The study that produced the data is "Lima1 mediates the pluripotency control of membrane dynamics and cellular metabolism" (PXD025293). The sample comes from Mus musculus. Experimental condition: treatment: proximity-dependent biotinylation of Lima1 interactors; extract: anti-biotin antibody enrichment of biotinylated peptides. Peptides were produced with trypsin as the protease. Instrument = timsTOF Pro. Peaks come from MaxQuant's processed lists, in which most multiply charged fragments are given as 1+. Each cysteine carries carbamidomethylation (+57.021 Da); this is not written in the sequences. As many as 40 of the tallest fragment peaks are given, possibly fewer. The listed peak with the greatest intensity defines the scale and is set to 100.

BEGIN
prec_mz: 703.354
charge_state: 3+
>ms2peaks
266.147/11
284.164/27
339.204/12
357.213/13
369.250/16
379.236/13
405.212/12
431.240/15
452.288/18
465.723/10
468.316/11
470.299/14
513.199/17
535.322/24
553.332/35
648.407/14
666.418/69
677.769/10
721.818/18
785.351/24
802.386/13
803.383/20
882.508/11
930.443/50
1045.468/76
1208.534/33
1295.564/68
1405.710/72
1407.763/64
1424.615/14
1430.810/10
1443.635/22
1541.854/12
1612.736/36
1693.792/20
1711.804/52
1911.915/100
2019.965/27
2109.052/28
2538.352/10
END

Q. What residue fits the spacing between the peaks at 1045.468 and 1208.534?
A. The gap amounts to 163.066; the matching residue is tyrosine (Y) at residue mass 163.063.

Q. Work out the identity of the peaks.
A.
431.240	y3+
802.386	y6+
930.443	y8+
465.723	y8++
1045.468	y9+
1208.534	y10+
1295.564	y11+
721.818	y12++
1612.736	y14+
1711.804	y15+
1911.915	y17+
284.164	b3+
553.332	b6+
666.418	b7+
785.351	y6-NH3+
1424.615	y12-H2O+
1693.792	y15-H2O+
266.147	b3-H2O+
379.236	b4-H2O+
535.322	b6-H2O+
648.407	b7-H2O+
882.508	b9-H2O+
357.213	int SIVG
405.212	int GIFS
513.199	int FSYD

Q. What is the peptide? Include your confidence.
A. PVSIVGIFSYDGAQDQFHK - almost certain

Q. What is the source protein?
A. Selenocysteine insertion sequence-binding protein 2 (Secisbp2, Q3U1C4), residues 748 to 766.

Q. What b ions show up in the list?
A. b3, b6 and b7.